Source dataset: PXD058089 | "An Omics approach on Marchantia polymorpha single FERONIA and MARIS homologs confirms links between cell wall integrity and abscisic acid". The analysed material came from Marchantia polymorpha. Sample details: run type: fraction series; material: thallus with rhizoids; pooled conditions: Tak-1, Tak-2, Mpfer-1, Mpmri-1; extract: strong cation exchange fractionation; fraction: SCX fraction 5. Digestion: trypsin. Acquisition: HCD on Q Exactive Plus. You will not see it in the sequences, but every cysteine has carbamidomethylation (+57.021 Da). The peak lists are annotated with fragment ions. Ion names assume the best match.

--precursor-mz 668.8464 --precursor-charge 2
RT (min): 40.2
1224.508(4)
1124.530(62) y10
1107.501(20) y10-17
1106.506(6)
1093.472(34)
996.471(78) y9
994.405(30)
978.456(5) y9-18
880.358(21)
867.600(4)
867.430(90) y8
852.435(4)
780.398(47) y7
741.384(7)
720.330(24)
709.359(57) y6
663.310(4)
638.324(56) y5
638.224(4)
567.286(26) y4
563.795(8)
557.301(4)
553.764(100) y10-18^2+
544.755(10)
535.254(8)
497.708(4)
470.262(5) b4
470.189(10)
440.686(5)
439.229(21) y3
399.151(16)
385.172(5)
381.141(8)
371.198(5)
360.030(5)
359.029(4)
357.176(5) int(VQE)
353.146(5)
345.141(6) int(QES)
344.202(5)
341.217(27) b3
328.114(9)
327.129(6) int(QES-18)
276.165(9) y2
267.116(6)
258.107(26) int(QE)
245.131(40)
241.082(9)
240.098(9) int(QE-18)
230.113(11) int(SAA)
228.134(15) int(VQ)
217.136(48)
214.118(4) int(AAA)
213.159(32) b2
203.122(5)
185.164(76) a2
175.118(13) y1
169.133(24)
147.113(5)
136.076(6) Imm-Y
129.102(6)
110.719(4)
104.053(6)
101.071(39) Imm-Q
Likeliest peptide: LVQESAAAQYTR (confident)
Chemical formula: C57H93N17O20; Bond coverage: 10 of 11; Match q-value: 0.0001; Precursor neutral mass: 1335.678 Da; Stretches of unproven order: L1-V2
Further peaks fit a co-eluting peptide: IMVNCGGACVEK (2+, m/z 669.30): 147.113 is y1; 245.131 is b2; 344.202 is b3; 535.254 is y4; 663.310 is y6; 720.330 is y7; 880.358 is y8; 994.405 is y9; 1093.472 is y10; 1224.508 is y11